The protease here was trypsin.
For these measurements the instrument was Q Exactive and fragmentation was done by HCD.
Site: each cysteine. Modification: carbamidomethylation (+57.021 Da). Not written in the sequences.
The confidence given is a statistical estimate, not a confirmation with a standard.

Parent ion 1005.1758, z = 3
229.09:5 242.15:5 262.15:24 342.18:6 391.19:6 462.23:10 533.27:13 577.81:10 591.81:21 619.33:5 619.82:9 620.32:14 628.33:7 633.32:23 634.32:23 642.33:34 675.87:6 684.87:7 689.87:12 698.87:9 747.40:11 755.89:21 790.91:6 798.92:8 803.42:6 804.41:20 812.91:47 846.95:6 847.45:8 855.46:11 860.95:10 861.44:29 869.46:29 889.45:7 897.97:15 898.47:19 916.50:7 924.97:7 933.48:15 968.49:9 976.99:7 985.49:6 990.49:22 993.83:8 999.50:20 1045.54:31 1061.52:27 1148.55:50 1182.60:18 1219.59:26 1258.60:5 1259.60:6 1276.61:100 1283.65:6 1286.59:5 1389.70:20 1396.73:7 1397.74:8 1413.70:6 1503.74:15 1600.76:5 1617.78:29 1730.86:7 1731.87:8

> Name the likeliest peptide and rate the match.
LGAYQNRLEHTINNLGASAENLTAAESR
Confidence in the match: 99%

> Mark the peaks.
y13 = 1276.61, y11 = 1148.55, b14++ = 812.91, b11++ = 642.33, b9 = 1045.54, b15++ = 869.46, y16 = 1617.78, y8 = 861.44, y10 = 1061.52, y12 = 1219.59, y2 = 262.15, b11-H2O++ = 633.32, y6 = 634.32, y9 = 990.49, b13++ = 755.89, b10++ = 591.81, y14 = 1389.70, precursor-NH3+++ = 999.50, b14-NH3++ = 804.41, b16++ 13C = 898.47, b10 = 1182.60, y15 = 1503.74, b17++ = 933.48, b16++ = 897.97, b5 = 533.27, b12-H2O++ = 689.87, y7 = 747.40, y4 = 462.23, b15-NH3++ = 860.95, b12++ = 698.87, b18-NH3++ = 968.49, y17 13C = 1731.87, b12 13C = 1397.74, b12 = 1396.73, b16-NH3++ = 889.45, y17 = 1730.86, b17-NH3++ = 924.97, b18++ = 976.99, b8 = 916.50, b11 = 1283.65, y26-NH3++ = 1413.70, b7 = 803.42, y13-NH3 = 1259.60, int INN = 342.18, y3 = 391.19, int NN = 229.09, y13-H2O = 1258.60, y16-NH3 = 1600.76, b3 = 242.15

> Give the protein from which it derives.
Flagellin (fla, L7VMT1, Thermoclostridium stercorarium), residues 345 to 372.

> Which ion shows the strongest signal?
Peak m/z 1276.61 -> y13: the last 13 residues (GASAENLTAAESR), charge 1+.